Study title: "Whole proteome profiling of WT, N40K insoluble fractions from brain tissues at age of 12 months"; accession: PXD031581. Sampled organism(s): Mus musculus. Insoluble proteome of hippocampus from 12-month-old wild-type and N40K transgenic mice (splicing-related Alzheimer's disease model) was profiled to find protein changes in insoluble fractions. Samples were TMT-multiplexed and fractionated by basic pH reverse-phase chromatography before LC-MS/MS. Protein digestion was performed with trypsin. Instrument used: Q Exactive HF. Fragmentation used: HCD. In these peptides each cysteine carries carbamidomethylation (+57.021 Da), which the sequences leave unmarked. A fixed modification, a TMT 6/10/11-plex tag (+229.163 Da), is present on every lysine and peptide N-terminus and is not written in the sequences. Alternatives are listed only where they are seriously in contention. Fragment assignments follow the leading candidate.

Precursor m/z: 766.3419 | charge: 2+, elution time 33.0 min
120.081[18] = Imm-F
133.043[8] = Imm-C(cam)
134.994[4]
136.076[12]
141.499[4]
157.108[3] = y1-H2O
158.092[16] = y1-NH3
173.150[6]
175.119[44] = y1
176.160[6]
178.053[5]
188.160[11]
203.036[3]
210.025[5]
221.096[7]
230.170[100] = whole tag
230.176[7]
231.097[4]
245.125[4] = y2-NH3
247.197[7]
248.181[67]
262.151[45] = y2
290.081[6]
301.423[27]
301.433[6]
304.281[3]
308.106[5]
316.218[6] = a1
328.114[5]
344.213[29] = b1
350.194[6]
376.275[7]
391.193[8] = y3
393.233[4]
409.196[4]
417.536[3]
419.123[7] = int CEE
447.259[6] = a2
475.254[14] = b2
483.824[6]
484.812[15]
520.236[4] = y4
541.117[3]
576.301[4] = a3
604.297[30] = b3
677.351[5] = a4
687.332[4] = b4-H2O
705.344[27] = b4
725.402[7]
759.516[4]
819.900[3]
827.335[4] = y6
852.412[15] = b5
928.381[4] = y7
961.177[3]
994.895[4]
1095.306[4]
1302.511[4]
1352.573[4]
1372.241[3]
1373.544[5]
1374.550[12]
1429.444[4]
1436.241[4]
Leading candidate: NMETFCEESR (prob. 99%)
PTMs: only the fixed ones
Calculated monoisotopic mass: 1530.6646 Da
Precursor error: +3.1 ppm
Bond coverage: 9 of 9
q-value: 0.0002
Precursor neutral mass: 1530.669 Da